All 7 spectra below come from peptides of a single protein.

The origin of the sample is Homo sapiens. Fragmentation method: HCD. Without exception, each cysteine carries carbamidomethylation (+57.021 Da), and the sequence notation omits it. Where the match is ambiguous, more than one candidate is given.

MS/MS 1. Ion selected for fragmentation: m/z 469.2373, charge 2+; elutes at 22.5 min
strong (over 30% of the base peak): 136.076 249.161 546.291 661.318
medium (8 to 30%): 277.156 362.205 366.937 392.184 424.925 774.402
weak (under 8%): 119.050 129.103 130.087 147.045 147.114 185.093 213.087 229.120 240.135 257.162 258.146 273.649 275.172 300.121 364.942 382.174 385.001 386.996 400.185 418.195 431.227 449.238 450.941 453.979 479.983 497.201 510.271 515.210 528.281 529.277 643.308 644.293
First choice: YLDPSSQK, probability 99%
Fragment ions: 147.11 is y1, 275.17 is y2, 362.21 is y3, 449.24 is y4, 546.29 is y5, 273.65 is y5^2+, 661.32 is y6, 774.40 is y7, 277.16 is b2, 392.18 is b3, 129.10 is y1-H2O, 130.09 is y1-NH3, 257.16 is y2-H2O, 258.15 is y2-NH3, 431.23 is y4-H2O, 528.28 is y5-H2O, 643.31 is y6-H2O, 644.29 is y6-NH3, 249.16 is a2, 185.09 is PS internal, 213.09 is DP internal, 229.12 is LD internal, 300.12 is DPS internal, 400.19 is PSSQ internal, 136.08 is Y immonium

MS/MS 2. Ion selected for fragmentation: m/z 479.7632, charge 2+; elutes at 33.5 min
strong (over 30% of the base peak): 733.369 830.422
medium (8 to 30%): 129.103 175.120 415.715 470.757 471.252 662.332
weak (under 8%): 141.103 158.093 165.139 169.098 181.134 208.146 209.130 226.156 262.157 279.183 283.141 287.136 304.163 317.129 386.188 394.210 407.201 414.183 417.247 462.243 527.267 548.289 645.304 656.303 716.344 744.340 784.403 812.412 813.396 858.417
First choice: KPANMLER, probability 99%
Fragment ions: 175.12 is y1, 304.16 is y2, 417.25 is y3, 548.29 is y4, 662.33 is y5, 733.37 is y6, 830.42 is y7, 415.72 is y7^2+, 226.16 is b2, 784.40 is b7, 158.09 is y1-NH3, 287.14 is y2-NH3, 645.30 is y5-NH3, 716.34 is y6-NH3, 812.41 is y7-H2O, 813.40 is y7-NH3, 407.20 is y7-NH3^2+, 208.15 is b2-H2O, 209.13 is b2-NH3, 279.18 is b3-H2O, 394.21 is b4-NH3, 470.76 is p-H2O^2+, 471.25 is p-NH3^2+, 141.10 is PA-CO internal, 169.10 is PA internal, 283.14 is PAN internal, 317.13 is ANM internal, 414.18 is PANM internal, 527.27 is PANML internal

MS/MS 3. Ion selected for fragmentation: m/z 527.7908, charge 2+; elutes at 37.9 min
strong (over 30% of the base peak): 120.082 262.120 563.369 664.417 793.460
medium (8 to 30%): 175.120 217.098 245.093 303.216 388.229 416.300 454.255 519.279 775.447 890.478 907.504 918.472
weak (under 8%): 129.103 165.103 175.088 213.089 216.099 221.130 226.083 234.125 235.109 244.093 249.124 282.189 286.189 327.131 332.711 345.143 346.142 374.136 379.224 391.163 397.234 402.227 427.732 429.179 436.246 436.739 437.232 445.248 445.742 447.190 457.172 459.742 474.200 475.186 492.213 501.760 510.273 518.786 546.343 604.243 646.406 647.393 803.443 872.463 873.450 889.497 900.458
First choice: FNETFLKR, probability 99%
Fragment ions: 175.12 is y1, 303.22 is y2, 416.30 is y3, 563.37 is y4, 282.19 is y4^2+, 664.42 is y5, 332.71 is y5^2+, 793.46 is y6, 397.23 is y6^2+, 907.50 is y7, 454.26 is y7^2+, 262.12 is b2, 391.16 is b3, 492.21 is b4, 286.19 is y2-NH3, 546.34 is y4-NH3, 646.41 is y5-H2O, 647.39 is y5-NH3, 775.45 is y6-H2O, 388.23 is y6-H2O^2+, 889.50 is y7-H2O, 890.48 is y7-NH3, 445.25 is y7-H2O^2+, 445.74 is y7-NH3^2+, 245.09 is b2-NH3, 374.14 is b3-NH3, 474.20 is b4-H2O, 475.19 is b4-NH3, 234.13 is a2, 518.79 is p-H2O^2+, 519.28 is p-NH3^2+, 216.10 is NE-CO internal, 221.13 is TF-CO internal, 226.08 is NE-H2O internal, 244.09 is NE internal, 249.12 is TF internal, 327.13 is NET-H2O internal, 345.14 is NET internal, 120.08 is F immonium

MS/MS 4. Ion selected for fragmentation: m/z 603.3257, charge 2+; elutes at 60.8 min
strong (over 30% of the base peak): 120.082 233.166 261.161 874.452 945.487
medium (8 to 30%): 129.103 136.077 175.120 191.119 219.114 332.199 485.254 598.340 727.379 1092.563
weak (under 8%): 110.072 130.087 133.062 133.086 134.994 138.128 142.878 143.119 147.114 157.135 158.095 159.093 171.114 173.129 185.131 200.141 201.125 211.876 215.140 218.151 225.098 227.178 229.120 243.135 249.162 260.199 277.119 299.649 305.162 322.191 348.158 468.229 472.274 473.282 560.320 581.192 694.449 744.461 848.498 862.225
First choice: LFAFEIYFR, probability 99%
Fragment ions: 175.12 is y1, 322.19 is y2, 485.25 is y3, 598.34 is y4, 727.38 is y5, 874.45 is y6, 945.49 is y7, 1092.56 is y8, 261.16 is b2, 332.20 is b3, 158.10 is y1-NH3, 305.16 is y2-NH3, 468.23 is y3-NH3, 233.17 is a2, 191.12 is FA-CO internal, 215.14 is EI-CO internal, 219.11 is FA internal, 243.14 is EI internal, 277.12 is FE internal, 348.16 is AFE internal, 120.08 is F immonium, 136.08 is Y immonium

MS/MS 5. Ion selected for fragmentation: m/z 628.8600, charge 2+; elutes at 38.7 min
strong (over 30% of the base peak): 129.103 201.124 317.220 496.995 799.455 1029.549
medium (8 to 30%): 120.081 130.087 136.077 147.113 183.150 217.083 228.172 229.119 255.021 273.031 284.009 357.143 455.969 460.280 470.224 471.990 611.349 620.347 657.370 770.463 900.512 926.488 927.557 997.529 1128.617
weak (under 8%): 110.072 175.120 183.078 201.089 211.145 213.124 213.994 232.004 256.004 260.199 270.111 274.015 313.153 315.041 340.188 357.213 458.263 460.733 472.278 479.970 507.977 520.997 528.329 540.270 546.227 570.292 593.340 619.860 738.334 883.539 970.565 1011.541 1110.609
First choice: KVETPLEEAIK, probability 99%
Fragment ions: 147.11 is y1, 260.20 is y2, 460.28 is y4, 799.46 is y7, 900.51 is y8, 1029.55 is y9, 1128.62 is y10, 228.17 is b2, 357.21 is b3, 458.26 is b4, 926.49 is b8, 997.53 is b9, 1110.61 is b10, 129.10 is y1-H2O, 130.09 is y1-NH3, 1011.54 is y9-H2O, 211.15 is b2-NH3, 340.19 is b3-NH3, 619.86 is p-H2O^2+, 620.35 is p-NH3^2+, 540.27 is PLEEA internal

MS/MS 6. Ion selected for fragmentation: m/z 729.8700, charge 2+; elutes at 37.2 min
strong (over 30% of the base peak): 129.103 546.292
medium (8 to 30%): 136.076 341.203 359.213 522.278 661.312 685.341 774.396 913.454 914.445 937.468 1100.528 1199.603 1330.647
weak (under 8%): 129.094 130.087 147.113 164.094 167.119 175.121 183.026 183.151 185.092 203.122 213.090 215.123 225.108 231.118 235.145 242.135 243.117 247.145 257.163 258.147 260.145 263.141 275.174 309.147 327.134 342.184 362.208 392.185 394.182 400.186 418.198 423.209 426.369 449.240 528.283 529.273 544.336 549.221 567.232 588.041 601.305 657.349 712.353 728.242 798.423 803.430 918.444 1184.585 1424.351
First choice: KMVYYLDPSSQK, probability 99%
Fragment ions: 147.11 is y1, 275.17 is y2, 362.21 is y3, 449.24 is y4, 546.29 is y5, 661.31 is y6, 774.40 is y7, 937.47 is y8, 1100.53 is y9, 1199.60 is y10, 1330.65 is y11, 260.15 is b2, 359.21 is b3, 522.28 is b4, 685.34 is b5, 798.42 is b6, 913.45 is b7, 1184.59 is b10, 129.10 is y1-H2O, 130.09 is y1-NH3, 257.16 is y2-H2O, 258.15 is y2-NH3, 528.28 is y5-H2O, 529.27 is y5-NH3, 242.14 is b2-H2O, 243.12 is b2-NH3, 341.20 is b3-H2O, 342.18 is b3-NH3, 657.35 is a5, 185.09 is PS internal, 203.12 is MV-CO internal, 213.09 is DP internal, 231.12 is MV internal, 235.15 is VY-CO internal, 263.14 is VY internal, 327.13 is YY internal, 392.19 is YLD internal, 394.18 is MVY internal, 400.19 is PSSQ internal, 136.08 is Y immonium

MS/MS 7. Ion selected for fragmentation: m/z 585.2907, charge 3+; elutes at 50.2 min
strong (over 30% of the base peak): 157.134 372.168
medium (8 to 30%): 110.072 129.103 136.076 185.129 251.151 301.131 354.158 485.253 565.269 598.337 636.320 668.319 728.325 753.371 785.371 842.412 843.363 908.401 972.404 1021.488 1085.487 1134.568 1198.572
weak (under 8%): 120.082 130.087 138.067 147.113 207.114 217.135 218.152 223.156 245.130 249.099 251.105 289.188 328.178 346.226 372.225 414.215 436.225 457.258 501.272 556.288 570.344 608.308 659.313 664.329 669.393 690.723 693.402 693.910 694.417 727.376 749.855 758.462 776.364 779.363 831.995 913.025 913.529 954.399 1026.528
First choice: AIAYHLLEDYEM[Oxidation]AAK, probability 99%
Fragment ions: 147.11 is y1, 218.15 is y2, 289.19 is y3, 436.23 is y4, 565.27 is y5, 728.33 is y6, 843.36 is y7, 972.40 is y8, 1085.49 is y9, 1198.57 is y10, 668.32 is y11^2+, 749.86 is y12^2+, 785.37 is y13^2+, 185.13 is b2, 556.29 is b5, 1026.53 is b9, 129.10 is y1-H2O, 130.09 is y1-NH3, 372.23 is y4-CH4SO, 501.27 is y5-CH4SO, 664.33 is y6-CH4SO, 779.36 is y7-CH4SO, 908.40 is y8-CH4SO, 954.40 is y8-H2O, 1021.49 is y9-CH4SO, 1134.57 is y10-CH4SO, 636.32 is y11-CH4SO^2+, 659.31 is y11-H2O^2+, 753.37 is y13-CH4SO^2+, 776.36 is y13-H2O^2+, 157.13 is a2, 223.16 is HL-CO internal, 251.15 is HL internal, 301.13 is YH internal, 372.17 is AYH internal, 414.22 is YHL internal, 485.25 is IAYH internal, 110.07 is H immonium, 136.08 is Y immonium

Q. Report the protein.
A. N-alpha-acetyltransferase 15, NatA auxiliary subunit (NAA15, Q9BXJ9).

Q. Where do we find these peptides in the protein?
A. AIAYHLLEDYEMAAK (155-169), KPANMLER (269-276), KVETPLEEAIK (649-659), LFAFEIYFR (676-684), FNETFLKR (750-757), KMVYYLDPSSQK (770-781), YLDPSSQK (774-781).

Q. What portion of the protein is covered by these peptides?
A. Coverage: 63 of 866 residues, 7%.